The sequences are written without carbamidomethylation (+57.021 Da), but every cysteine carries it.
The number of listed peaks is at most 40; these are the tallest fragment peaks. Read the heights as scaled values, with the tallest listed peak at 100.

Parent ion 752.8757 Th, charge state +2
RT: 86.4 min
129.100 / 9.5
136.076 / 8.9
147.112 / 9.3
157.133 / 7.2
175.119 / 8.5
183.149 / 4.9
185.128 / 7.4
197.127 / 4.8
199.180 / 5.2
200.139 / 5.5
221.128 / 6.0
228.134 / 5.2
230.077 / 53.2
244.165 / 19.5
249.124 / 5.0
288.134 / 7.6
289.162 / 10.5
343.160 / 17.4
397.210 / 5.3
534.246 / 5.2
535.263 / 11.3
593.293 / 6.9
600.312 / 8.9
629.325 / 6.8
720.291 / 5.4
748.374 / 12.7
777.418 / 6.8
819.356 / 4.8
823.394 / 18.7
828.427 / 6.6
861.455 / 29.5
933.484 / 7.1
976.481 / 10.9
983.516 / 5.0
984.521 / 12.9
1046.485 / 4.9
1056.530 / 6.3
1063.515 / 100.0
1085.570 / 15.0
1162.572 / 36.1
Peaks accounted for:
| m/z | ion |
|---|---|
| 175.119 | y1 +R |
| 535.263 | y4 +MQT |
| 748.374 | y6 +NV |
| 861.455 | y7 +L |
| 976.481 | y8 +D |
| 1063.515 | y9 +S |
| 1162.572 | y10 +V |
| 230.077 | b2 +DN |
| 343.160 | b3 +L |
| 1046.485 | y9-NH3 |
| 629.325 | y11-H2O^2 |
| 200.139 | int NL-CO |
| 228.134 | int NL |
Best match: DNLVSDLNVMQTR
How sure: almost certain
Alternative assignments: none in contention
Precursor mass error: +1.1 ppm | Explained intensity: 58% | Bonds covered: 8 of 12 | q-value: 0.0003 | From protein: ODAD1 central coiled coil region domain-containing protein (g.30905, A0A1B6F7H8) | Position in protein: 62-74 | Residues the ladder does not order: D1-N2, N8-V9, M10-T12

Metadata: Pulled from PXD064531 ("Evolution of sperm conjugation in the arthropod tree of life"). The protein sample was treated with trypsin for digestion. Instrument = Orbitrap Fusion Lumos.